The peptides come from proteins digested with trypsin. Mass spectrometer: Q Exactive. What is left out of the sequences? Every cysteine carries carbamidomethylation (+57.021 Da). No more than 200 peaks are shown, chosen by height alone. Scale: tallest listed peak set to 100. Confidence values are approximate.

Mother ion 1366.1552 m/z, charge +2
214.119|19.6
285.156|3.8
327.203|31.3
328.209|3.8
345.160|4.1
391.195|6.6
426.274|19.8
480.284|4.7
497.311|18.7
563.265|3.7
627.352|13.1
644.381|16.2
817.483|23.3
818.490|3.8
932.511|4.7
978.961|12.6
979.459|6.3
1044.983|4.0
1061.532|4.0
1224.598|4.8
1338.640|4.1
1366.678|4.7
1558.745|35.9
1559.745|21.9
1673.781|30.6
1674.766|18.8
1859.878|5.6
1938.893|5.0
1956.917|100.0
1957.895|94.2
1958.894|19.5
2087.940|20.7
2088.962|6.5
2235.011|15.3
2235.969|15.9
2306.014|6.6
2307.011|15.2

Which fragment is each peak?
214.12 is b2, 327.20 is b3, 328.21 is b3 13C, 391.20 is y3, 426.27 is b4, 480.28 is b5-NH3, 497.31 is b5, 627.35 is b6-NH3, 644.38 is b6, 817.48 is y7, 818.49 is y7 13C, 932.51 is y8, 978.96 is y16^2, 979.46 is y16^2 13C, 1061.53 is y9, 1224.60 is y10, 1338.64 is y11, 1558.75 is y13, 1559.75 is y13 13C, 1673.78 is y14, 1859.88 is y15, 1938.89 is y16-H2O, 1956.92 is y16, 2087.94 is y17, 2235.01 is y18, 2306.01 is y19, 2307.01 is y19 13C

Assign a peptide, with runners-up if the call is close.
NVLVAFMPWN[+0.9840]GYNYEDSILLSER (99%)